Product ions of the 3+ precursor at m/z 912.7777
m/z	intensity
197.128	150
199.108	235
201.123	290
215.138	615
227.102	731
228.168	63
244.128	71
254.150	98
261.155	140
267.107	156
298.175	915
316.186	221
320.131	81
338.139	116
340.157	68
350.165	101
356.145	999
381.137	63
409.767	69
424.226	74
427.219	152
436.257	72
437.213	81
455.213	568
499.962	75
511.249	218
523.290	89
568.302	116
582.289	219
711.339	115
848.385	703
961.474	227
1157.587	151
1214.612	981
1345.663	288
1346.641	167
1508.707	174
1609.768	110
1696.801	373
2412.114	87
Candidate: TLTVGNPEEVSTYMGPVIHEASYNK
Assignment confidence: 99%
Also possible: -
PTMs: none
Chemical formula: C120H186N30O41S
Calculated mass: 2735.3112 Da
Precursor mass error: +0.0 ppm
Matched intensity: 87%
Neutral mass: 2735.311 Da
Peak annotations: b2-H2O = 197.128 | PE-CO internal = 199.108 | TV internal = 201.123 | b2 = 215.138 | PE internal = 227.102 | y2-NH3 = 244.128 | GPV internal = 254.150 | y2 = 261.155 | HE internal = 267.107 | b3-H2O = 298.175 | b3 = 316.186 | PEE internal = 356.145 | y3 = 424.226 | PEEV internal = 455.213 | y4 = 511.249 | b6-H2O = 568.302 | y5 = 582.289 | y6 = 711.339 | y7 = 848.385 | y8 = 961.474 | y10 = 1157.587 | y11 = 1214.612 | y12 = 1345.663 | y13 = 1508.707 | y14 = 1609.768 | y15 = 1696.801

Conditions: This sample is of Priestia megaterium NBRC 15308 = ATCC 14581 origin. Sample conditions: strain: NBRC 15308 (ATCC 14581). The proteins underwent trypsin digestion. MS used: Q Exactive.